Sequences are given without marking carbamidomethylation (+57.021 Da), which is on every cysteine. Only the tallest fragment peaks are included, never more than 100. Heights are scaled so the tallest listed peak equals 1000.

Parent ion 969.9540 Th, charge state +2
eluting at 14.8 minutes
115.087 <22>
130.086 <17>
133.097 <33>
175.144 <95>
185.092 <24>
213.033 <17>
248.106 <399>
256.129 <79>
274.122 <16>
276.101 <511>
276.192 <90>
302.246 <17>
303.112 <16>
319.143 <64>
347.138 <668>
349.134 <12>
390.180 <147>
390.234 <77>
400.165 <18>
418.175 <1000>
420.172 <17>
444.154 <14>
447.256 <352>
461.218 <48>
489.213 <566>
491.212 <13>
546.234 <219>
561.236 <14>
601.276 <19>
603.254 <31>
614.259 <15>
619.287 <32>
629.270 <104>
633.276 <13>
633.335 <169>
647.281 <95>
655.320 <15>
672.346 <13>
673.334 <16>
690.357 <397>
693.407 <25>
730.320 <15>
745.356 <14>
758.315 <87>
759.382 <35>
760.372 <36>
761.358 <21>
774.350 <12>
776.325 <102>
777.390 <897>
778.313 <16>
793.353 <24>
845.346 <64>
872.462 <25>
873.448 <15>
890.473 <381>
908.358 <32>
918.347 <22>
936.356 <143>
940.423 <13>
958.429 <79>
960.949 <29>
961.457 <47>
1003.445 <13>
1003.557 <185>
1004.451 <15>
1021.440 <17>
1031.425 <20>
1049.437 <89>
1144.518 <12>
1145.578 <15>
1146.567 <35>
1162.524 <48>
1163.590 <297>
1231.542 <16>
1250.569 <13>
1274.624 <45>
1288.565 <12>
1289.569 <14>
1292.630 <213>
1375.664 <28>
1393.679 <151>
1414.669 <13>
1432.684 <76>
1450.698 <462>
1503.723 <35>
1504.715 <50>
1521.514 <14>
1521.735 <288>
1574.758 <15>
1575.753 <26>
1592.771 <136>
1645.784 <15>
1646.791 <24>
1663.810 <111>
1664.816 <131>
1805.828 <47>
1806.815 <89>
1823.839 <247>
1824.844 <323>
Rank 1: [+28.0313]-SCAAAGTECLISGWGNTK[+28.0313] [0.90]
Modifications: dimethylation on the N-terminus and dimethylation on K18; Formula: C81H131N23O28S2; Calculated mass: 1937.8975 Da; Precursor neutral mass: 1937.893 Da; Order taken from the database: none
Assignments: {"b4": 418.18, "y7": 777.39, "b3": 347.14, "b5": 489.21, "b2": 276.10, "y13": 1450.70, "a2": 248.11, "y6": 690.36, "y8": 890.47, "y4": 447.26, "y17+i": 1824.84, "y10": 1163.59, "y14": 1521.74, "y17": 1823.84, "b6": 546.23, "y11": 1292.63, "y9": 1003.56, "y5": 633.34, "y12": 1393.68, "a4": 390.18, "b9": 936.36, "y15": 1592.77, "y16+i": 1664.82, "y16": 1663.81, "b7-H2O": 629.27, "b8": 776.33, "b7": 647.28, "y1": 175.14, "y2": 276.19, "y17-NH3": 1806.82, "b10": 1049.44, "b8-H2O": 758.32, "y3": 390.23, "y13-H2O": 1432.68, "a3": 319.14, "y14-NH3": 1504.72, "b11": 1162.52, "a5": 461.22, "y17-H2O": 1805.83, "parent-H2O^2+i": 961.46, "y11-H2O": 1274.62, "y14-H2O": 1503.72, "y7-H2O": 759.38, "y10-NH3": 1146.57, "a7": 619.29, "a9": 908.36, "parent-H2O^2": 960.95, "y12-H2O": 1375.66, "y15-NH3": 1575.75, "y8-H2O": 872.46, "y16-NH3": 1646.79, "b9-H2O": 918.35, "b10-H2O": 1031.43, "b4-H2O": 400.17, "a10": 1021.44, "b12-H2O": 1231.54, "internal CL": 274.12, "y6-NH3": 673.33, "internal CAA": 303.11, "y8-NH3": 873.45, "y15-H2O": 1574.76, "y10-H2O": 1145.58, "b13-H2O+i": 1289.57, "y6-H2O": 672.35, "b13-H2O": 1288.57, "b11-H2O": 1144.52}

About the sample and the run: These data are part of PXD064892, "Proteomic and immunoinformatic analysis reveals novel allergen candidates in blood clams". Enzyme used for proteolysis: trypsin. Instrument for these spectra: Orbitrap Exploris 240.